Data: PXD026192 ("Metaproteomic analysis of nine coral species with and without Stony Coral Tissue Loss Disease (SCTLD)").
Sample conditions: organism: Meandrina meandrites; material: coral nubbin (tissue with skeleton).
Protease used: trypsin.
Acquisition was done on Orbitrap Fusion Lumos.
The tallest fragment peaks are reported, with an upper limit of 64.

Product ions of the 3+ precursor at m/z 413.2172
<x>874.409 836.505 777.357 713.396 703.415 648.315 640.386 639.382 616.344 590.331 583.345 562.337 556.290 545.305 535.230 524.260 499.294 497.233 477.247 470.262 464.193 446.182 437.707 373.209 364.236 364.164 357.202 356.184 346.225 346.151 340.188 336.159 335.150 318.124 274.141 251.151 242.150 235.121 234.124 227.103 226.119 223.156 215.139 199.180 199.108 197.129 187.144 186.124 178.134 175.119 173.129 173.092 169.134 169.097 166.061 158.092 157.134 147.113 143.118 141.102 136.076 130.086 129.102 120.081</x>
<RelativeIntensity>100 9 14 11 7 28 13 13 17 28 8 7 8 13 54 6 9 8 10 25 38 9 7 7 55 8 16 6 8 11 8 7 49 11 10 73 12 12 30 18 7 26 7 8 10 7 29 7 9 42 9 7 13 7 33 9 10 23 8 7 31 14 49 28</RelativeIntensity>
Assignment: ILHPEIAEC[+57.0215]R (95%); or IHLPEIAEC[+57.0215]R (5%)
Modified residues: carbamidomethylation on C9 | Precursor mass error: +1.0 ppm | Share of listed intensity explained: 56% | Observed mass: 1236.630 Da
Peak labels for the first candidate: y1-NH3+ = 158.092, y1+ = 175.119, internal PE-CO = 199.108, a2+ = 199.180, internal LH-CO = 223.156, internal PE = 227.103, internal HP = 235.121, internal LH = 251.151, y2-NH3+ = 318.124, y2+ = 335.150, internal PEI = 340.188, internal HPE-H2O = 346.151, b3-H2O+ = 346.225, internal HPE = 364.164, b3+ = 364.236, y7++ = 437.707, y3-H2O+ = 446.182, y3+ = 464.193, internal LHPE = 477.247, y8-H2O++ = 497.233, y4+ = 535.230, a5+ = 562.337, b5+ = 590.331, y5+ = 648.315, b6+ = 703.415, y6+ = 777.357, y7+ = 874.409